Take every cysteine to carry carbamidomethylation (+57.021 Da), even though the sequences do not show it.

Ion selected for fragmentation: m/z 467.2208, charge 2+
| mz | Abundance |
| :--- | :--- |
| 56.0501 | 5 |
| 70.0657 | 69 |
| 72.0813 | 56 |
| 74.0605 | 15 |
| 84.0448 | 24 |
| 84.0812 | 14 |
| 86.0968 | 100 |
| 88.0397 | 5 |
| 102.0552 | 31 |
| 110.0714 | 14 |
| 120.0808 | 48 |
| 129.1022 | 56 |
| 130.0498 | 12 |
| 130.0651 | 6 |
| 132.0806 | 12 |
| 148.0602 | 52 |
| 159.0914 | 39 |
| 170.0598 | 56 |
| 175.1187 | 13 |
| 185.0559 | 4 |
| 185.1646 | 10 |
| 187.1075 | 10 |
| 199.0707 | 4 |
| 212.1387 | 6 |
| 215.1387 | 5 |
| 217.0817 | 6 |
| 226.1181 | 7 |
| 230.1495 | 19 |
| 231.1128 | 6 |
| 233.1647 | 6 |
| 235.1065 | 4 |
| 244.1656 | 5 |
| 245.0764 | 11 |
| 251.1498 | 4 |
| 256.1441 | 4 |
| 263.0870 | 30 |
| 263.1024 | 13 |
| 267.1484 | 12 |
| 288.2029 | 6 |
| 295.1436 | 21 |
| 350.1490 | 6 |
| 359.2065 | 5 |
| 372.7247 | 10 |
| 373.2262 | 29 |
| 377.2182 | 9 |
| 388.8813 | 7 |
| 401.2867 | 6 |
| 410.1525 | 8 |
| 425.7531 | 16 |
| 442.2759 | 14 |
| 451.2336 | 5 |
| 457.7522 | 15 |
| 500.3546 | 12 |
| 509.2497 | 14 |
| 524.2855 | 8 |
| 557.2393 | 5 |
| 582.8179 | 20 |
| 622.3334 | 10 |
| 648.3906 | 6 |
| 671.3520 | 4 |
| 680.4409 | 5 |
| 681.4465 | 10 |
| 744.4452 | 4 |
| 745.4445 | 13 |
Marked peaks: y1 (148.0602); y2 (263.0870); y3 (410.1525); b2 (230.1495); b3 (377.2182); b4 (524.2855); b5 (671.3520); y1-H2O (130.0498); y2-H2O (245.0764); b2-H2O (212.1387); b3-H2O (359.2065); a1 (74.0605); internal FFFD (557.2393); E-H2O immonium (84.0448); K-NH3 immonium (84.0812); D immonium (88.0397); E immonium (102.0552); F immonium (120.0808)
Best match: TKFFFDE (confidence 99%)
Modifications: none; Elemental formula: C46H60N8O13; Theoretical neutral mass: 932.4280 Da; Precursor error: -1.0 ppm; Bonds covered: 5 of 6; Species: Cryptococcus neoformans; Observed mass: 932.427 Da; Residues the ladder does not order: T1-K2

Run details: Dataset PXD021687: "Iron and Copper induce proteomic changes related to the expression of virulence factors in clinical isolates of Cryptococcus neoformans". The sample was obtained from Cryptococcus neoformans VNI. Sample conditions: strain: clinical isolate 2807 (VNI); material: cytoplasmic protein extract of yeast cells; medium: minimal medium. The proteins underwent trypsin digestion. Tandem mass spectra were obtained on Q Exactive HF.